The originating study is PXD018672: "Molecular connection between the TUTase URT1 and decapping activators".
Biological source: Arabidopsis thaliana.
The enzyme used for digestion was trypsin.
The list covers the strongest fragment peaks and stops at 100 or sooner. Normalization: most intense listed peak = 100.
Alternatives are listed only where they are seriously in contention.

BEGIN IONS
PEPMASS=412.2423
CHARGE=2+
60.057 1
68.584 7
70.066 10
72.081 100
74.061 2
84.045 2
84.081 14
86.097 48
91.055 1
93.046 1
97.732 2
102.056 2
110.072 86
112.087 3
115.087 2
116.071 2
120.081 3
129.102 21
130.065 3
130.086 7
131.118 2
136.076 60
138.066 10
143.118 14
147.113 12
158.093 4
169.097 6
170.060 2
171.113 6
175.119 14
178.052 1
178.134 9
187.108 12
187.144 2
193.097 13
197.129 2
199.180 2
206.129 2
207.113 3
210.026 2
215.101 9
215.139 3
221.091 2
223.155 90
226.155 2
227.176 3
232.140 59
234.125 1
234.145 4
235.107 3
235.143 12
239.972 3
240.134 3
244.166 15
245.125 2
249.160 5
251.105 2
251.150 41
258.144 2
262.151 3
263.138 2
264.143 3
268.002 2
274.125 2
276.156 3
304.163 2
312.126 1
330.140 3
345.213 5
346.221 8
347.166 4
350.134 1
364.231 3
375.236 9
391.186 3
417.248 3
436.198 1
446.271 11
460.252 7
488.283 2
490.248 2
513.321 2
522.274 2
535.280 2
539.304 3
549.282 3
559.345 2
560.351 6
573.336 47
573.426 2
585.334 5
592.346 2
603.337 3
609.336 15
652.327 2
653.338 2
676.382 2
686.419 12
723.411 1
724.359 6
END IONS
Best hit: HILLDGR
Estimated confidence: 0.98
Chemical formula: C36H62N12O10; Monoisotopic mass: 822.4712 Da; Neutral mass: 822.470 Da
Annotated peaks:
223.155: a2
110.072: H immonium
232.140: y2
86.097: L/I immonium
573.336: y5
251.150: b2
175.119: y1
686.419: y6
346.221: b3-H2O
460.252: y4
158.093: y1-NH3
347.166: y3
364.231: b3
227.176: IL internal
330.140: y3-NH3
112.087: R-NH3 immonium
592.346: b5
199.180: IL-CO internal